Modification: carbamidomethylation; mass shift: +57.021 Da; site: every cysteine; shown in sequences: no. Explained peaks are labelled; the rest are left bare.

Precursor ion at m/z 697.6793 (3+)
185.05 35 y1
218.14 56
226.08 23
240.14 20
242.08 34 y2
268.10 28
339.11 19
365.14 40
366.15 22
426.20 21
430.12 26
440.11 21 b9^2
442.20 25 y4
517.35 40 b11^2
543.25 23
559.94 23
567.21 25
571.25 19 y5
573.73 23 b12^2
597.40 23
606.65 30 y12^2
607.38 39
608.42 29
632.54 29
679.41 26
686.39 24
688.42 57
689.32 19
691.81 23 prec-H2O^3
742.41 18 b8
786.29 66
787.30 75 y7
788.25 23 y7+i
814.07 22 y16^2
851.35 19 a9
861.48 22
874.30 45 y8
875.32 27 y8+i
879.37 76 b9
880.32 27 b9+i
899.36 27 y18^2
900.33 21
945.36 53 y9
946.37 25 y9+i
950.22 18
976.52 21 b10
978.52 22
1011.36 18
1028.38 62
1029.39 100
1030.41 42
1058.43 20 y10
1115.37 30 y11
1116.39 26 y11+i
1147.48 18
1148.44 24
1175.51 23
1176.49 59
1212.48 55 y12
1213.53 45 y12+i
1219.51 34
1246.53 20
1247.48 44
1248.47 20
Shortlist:
1) K[Label:13C(6)15N(2)]GTGLGYGHPGLASSEEAEGR[Label:13C(6)15N(4)], probability 99%
Formula: C75[13C]12H137N21[15N]6O32 | Monoisotopic mass: 2090.0148 Da | Precursor error: +0.6 ppm | Matched intensity: 43% | Bond coverage: 13 of 20 | Protein: RNA-binding protein 6 (RBM6, P78332) | Protein's organism: Homo sapiens | Measured neutral mass: 2090.016 Da | Residues whose order the peaks leave open: K1-T3, G4-L5, G6-G8, S15-E16, A18-E19

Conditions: Derived from Homo sapiens. Spectra from Orbitrap Fusion. Fragments were measured at unit resolution, so match them within 0.5 m/z.